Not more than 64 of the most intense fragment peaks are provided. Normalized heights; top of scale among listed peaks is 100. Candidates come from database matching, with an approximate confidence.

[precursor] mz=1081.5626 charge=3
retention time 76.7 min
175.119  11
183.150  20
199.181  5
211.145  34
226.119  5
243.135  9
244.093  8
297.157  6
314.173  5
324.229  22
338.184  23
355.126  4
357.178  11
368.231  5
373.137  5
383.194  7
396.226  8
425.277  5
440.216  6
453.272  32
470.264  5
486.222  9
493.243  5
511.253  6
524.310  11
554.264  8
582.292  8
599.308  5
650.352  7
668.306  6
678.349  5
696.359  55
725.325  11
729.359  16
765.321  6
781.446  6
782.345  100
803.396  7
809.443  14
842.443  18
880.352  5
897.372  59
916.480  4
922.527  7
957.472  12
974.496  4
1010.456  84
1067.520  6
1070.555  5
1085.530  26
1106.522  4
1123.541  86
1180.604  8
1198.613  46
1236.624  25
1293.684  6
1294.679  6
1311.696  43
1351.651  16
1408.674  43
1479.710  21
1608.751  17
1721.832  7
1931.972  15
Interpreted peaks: y1 = 175.12, y2 = 338.18, y4 = 554.26, y5 = 668.31, y6 = 725.33, y7 = 782.35, y8 = 897.37, y9 = 1010.46, y10 = 1123.54, y11 = 1236.62, y12 = 1351.65, y13 = 1408.67, y14 = 1479.71, y15 = 1608.75, y16 = 1721.83, y18 = 1931.97, b3 = 226.12, b4 = 297.16, b5 = 396.23, b6 = 511.25, b7 = 582.29, b8 = 729.36, b9 = 842.44, b13 = 1311.70, y7-NH3 = 765.32, y8-NH3 = 880.35, y10-NH3 = 1106.52, b6-H2O = 493.24, b13-H2O = 1293.68, b13-NH3 = 1294.68, a5 = 368.23, int(PL-CO) = 183.15, int(PL) = 211.15, int(IE) = 243.14, int(AGD) = 244.09, int(LEA) = 314.17, int(PLL) = 324.23, int(AVDA) = 357.18, int(EAGD) = 373.14, int(PAVD) = 383.19, int(PLLE) = 453.27, int(EQLV) = 470.26, int(PLLEA) = 524.31
Best hit: AGPAVDAFIEQLVPLLEAGDIIIDGGNSEYR
Certainty: 95%
Alternatives: AGPAVDAFIEQVLPLLEAGDIIIDGGNSEYR 5%
Modified residues: none | Monoisotopic mass: 3241.6507 Da | Precursor mass error: +4.7 ppm | Backbone bonds with an ion: 23 of 30 | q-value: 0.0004 | Order taken from the database: A1-P3, E10-V13, P14-L15, S28-E29

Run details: Experimental condition: organism: Pseudodiploria strigosa; material: coral nubbin (tissue with skeleton). Protease: trypsin. Spectra from Orbitrap Fusion Lumos.